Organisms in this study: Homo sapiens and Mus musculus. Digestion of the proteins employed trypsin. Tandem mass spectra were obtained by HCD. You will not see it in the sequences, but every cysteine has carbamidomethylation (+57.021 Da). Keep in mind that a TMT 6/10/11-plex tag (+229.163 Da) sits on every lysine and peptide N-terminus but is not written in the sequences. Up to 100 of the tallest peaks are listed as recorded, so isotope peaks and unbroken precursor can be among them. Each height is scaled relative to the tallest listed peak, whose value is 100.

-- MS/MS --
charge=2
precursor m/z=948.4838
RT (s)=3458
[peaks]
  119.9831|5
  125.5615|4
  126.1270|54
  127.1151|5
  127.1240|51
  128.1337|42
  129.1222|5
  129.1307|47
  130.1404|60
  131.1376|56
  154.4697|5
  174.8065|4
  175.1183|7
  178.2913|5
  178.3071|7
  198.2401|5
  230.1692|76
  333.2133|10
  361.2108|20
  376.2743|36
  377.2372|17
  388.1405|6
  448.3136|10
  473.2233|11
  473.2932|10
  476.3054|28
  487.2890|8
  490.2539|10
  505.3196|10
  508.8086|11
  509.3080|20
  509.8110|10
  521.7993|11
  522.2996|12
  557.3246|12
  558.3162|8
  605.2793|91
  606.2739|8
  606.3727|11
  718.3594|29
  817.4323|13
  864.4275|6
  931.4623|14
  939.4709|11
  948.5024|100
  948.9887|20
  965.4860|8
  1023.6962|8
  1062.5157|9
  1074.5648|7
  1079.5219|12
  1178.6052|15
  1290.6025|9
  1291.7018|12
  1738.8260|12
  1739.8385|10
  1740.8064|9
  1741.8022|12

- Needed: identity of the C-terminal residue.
  Lysine, symbol K.

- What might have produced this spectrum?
  MEDIVNTEETEK
How sure: confident
Lower-ranked matches: none found

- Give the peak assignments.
  126.1270 (reporter ion), 127.1240 (reporter ion), 128.1337 (reporter ion), 129.1307 (reporter ion), 130.1404 (reporter ion), 131.1376 (reporter ion), 230.1692 (intact tag), 333.2133 (a1), 361.2108 (b1), 376.2743 (y1), 490.2539 (b2), 505.3196 (y2), 605.2793 (b3), 606.3727 (y3), 718.3594 (b4), 817.4323 (b5), 931.4623 (b6), 939.4709 (p-H2O²⁺), 965.4860 (y6), 1062.5157 (y7-NH3), 1079.5219 (y7), 1178.6052 (y8), 1290.6025 (b9), 1291.7018 (y9)

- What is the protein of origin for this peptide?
  Centromere protein P (Cenpp, Q9CZ92, Mus musculus), residues 84 to 95.